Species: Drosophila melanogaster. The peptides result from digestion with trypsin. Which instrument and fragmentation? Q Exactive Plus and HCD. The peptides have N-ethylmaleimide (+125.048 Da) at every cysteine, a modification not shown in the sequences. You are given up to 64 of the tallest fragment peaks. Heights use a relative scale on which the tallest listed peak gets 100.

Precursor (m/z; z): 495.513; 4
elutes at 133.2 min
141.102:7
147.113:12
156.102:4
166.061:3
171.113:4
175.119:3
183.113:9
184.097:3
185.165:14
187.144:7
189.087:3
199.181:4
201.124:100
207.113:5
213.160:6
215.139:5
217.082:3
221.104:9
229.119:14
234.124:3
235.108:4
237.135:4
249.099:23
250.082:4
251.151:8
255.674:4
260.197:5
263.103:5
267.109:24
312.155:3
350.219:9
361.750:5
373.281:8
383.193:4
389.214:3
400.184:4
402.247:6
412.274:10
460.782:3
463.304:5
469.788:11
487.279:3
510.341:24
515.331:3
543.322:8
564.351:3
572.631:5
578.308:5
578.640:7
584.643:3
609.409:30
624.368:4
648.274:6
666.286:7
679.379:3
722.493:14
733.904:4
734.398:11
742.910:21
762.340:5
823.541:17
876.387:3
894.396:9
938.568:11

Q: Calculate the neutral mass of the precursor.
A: In daltons, 1978.023, from (m/z − 1.00728) × 4.

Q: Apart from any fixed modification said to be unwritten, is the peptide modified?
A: The answer is no.

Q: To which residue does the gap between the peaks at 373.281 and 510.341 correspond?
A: A difference of 137.060 is observed; it matches histidine (H), residue mass 137.059.

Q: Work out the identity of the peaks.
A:
y1 +K	147.113
y2 +L	260.197
y3 +L	373.281
y3++	187.144
y4 +H	510.341
y4++	255.674
y5 +V	609.409
y6 +L	722.493
y6++	361.750
y7 +T	823.541
y7++	412.274
y8 +D	938.568
y8++	469.788
y9++ +F	543.322
y13++	742.910
b2 +DL	229.119
b8	894.396
y8-H2O++	460.782
y13-H2O++	733.904
y13-NH3++	734.398
b7-H2O	762.340
b8-H2O	876.387
a2	201.124
int LV-CO	185.165
int TS	189.087
int LV	213.160
int TL	215.139
int DT	217.082
int FD-CO	235.108
int VH	237.135
int EH-H2O	249.099
int HL	251.151
int FD	263.103
int EH	267.109
int LVH	350.219
int PTSN	400.184
int LVHL	463.304

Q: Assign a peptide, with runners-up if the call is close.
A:
1. DLEHPTSNFDTLVHLLK	99%